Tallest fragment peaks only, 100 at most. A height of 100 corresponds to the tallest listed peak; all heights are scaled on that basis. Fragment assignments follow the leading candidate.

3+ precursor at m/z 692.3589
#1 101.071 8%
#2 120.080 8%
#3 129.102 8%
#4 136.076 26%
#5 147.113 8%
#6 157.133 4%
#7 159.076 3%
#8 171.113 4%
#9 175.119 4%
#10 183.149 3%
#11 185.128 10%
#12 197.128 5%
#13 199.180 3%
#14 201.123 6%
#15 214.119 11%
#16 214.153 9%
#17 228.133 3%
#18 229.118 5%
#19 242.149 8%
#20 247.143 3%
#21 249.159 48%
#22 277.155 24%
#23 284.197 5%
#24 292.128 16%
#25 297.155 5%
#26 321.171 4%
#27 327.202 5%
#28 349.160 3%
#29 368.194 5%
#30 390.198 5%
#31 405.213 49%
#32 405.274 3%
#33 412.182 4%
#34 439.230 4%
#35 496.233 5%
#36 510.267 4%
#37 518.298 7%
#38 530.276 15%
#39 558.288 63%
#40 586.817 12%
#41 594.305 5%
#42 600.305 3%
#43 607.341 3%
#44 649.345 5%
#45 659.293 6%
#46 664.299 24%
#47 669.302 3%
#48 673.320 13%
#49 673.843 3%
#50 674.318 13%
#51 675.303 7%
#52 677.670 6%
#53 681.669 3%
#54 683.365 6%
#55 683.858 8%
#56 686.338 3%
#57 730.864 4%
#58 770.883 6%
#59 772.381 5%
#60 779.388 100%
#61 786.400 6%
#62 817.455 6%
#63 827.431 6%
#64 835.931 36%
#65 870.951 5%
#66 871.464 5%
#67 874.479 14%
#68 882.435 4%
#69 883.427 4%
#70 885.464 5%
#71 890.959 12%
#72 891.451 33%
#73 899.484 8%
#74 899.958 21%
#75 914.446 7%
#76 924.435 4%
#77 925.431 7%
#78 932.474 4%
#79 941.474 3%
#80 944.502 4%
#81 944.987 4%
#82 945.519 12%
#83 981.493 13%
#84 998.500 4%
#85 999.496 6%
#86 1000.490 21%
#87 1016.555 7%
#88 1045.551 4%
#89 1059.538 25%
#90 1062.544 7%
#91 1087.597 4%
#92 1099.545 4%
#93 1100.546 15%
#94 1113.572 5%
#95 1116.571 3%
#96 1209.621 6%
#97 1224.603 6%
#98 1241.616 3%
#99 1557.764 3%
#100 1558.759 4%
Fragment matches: 101.07 = immonium Q, 120.08 = immonium F, 129.10 = y1-H2O, 136.08 = immonium Y, 147.11 = y1, 201.12 = int. LD-CO, 214.15 = int. QL-CO, 229.12 = int. LD, 242.15 = int. QL, 249.16 = a2, 277.16 = b2, 292.13 = int. YQ, 349.16 = int. PGGH, 390.20 = y3, 405.21 = b3, 412.18 = int. PANE, 496.23 = int. PGGHF, 518.30 = b4, 558.29 = y5, 600.31 = y16+++, 659.29 = int. PGGHFY, 673.32 = y6, 673.84 = y11++, 730.86 = y13++, 770.88 = y14-NH3++, 779.39 = y14++, 786.40 = y7, 835.93 = y15++, 890.96 = y16-H2O++, 891.45 = b16-H2O++, 899.48 = y8, 899.96 = y16++, 981.49 = y17++, 1062.54 = y9, 1209.62 = y10, 1557.76 = y14, 1558.76 = y14 isotope
Match: IYQLPGGHFYLLDPANEK
Match probability: 99%
Elemental formula: C98H143N23O27 | Precursor error: +1.2 ppm | Stretches of unproven order: P14-A15, N16-E17

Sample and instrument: Sample conditions: run type: standard. Ion dissociation was performed by HCD. The peptides are synthetic standards.